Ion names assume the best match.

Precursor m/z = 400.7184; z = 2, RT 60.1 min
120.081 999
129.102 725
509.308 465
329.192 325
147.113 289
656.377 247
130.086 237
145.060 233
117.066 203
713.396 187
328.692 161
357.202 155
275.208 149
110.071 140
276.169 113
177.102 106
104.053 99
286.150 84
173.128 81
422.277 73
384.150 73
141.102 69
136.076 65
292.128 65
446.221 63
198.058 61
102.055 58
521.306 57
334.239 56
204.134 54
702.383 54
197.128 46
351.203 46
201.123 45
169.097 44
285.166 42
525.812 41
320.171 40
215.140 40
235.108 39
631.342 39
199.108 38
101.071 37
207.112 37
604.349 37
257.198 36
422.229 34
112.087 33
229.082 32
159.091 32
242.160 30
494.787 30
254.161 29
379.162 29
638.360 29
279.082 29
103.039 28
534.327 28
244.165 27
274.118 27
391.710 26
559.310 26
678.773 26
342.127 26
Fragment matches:
147.113 y1 +K
275.208 y2 +K
422.277 y3 +F
509.308 y4 +S
656.377 y5 +F
328.692 y5^2
713.396 y6 +G
357.202 y6^2
145.060 b2 +SG
292.128 b3 +F
379.162 b4 +S
129.102 y1-H2O
130.086 y1-NH3
257.198 y2-H2O
638.360 y5-H2O
274.118 b3-H2O
117.066 a2
391.710 parent-H2O^2
207.112 internal FS-CO
235.108 internal FS
276.169 internal FK
120.081 imm. F
Likeliest peptide: SGFSFKK
Match confidence: secure
Molecular formula: C38H57N9O10
Explained intensity: 66%
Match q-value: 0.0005
Source protein: Myristoylated alanine-rich C-kinase substrate (MARCKS, P29966)
Species: Homo sapiens
Cleavage: one end was not made by the enzyme
Order not shown by the fragments: none

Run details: Species of origin: Homo sapiens. Sample details: material: brain; extract: sarkosyl-insoluble fraction; clinical group: Parkinson's disease; method: label-free LC-MS/MS, Q Exactive Plus. The digest was prepared with trypsin. Spectra were acquired by HCD fragmentation.